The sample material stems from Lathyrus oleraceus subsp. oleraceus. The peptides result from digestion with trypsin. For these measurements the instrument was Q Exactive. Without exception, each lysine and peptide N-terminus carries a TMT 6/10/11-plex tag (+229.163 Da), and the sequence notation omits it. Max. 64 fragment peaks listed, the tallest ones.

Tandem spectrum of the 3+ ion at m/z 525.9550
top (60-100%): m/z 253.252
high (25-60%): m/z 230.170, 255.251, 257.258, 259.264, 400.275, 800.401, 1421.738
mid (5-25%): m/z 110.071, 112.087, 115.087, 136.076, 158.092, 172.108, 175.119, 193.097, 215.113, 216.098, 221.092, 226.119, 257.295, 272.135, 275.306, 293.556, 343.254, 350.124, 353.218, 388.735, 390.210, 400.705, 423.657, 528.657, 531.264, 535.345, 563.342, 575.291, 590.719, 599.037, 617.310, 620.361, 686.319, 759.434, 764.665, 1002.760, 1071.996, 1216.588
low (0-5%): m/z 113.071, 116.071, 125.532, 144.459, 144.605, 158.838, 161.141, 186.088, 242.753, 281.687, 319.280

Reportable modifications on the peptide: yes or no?
Nope.

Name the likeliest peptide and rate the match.
* IGYGRPQGQTGGR 0.99

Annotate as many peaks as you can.
| m/z | ion |
|---|---|
| 175.119 | y1 |
| 390.210 | y4 |
| 575.291 | y6 |
| 800.401 | y8 |
| 400.705 | y8++ |
| 617.310 | y12++ |
| 343.254 | b1 |
| 400.275 | b2 |
| 563.342 | b3 |
| 620.361 | b4 |
| 388.735 | b5++ |
| 158.092 | y1-NH3 |
| 215.113 | y2-NH3 |
| 272.135 | y3-NH3 |
| 686.319 | y7-NH3 |
| 1216.588 | y12-NH3 |
| 759.434 | b5-NH3 |
| 535.345 | a3 |
| 216.098 | internal TGG |
| 112.087 | Imm-R-NH3 |
| 136.076 | Imm-Y |
| 230.170 | intact tag |

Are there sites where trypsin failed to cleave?
No, none.

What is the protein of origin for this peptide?
Ras- protein RABB1c (KIW84_012116, A0A9D5BGP7, Pisum sativum), residues 187 to 199.

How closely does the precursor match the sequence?
By calculation the m/z is 525.9566, which means an error of -3.1 ppm.